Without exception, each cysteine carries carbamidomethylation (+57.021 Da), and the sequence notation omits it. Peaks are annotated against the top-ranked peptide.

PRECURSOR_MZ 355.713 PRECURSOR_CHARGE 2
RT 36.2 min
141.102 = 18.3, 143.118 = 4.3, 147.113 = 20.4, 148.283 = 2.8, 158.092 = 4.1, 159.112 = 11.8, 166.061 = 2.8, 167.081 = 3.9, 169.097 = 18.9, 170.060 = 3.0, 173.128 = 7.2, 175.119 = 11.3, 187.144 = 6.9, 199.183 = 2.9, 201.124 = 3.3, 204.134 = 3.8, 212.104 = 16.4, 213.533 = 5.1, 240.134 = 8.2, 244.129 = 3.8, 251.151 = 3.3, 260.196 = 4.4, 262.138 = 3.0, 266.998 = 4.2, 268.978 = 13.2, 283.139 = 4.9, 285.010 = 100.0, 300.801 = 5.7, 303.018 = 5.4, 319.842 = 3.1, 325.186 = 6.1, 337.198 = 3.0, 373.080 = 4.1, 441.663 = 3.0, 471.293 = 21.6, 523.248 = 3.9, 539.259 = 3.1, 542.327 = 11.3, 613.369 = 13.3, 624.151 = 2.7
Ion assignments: 141.102 (a2), 147.113 (y1), 169.097 (b2), 240.134 (b3), 260.196 (y2), 283.139 (internal APN), 325.186 (internal PNL), 471.293 (y4), 542.327 (y5), 613.369 (y6)
Putative peptide: PAAPNLK
P(correct): 0.95
Formula: C32H55N9O9
Monoisotopic mass: 709.4123 Da
Matched intensity: 34%
Backbone bonds with an ion: 5 of 6
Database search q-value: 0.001
Cleavage: one end was not made by the enzyme

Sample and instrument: The sample was prepared from Rattus norvegicus. Experimental condition: strain: Sprague-Dawley; material: liver; treatment: disulfiram; dose: 100 mg/kg body weight; medium: standard diet; time: 12 weeks. Proteolysis was carried out with trypsin. Instrument used: Q Exactive. Fragmentation used: HCD.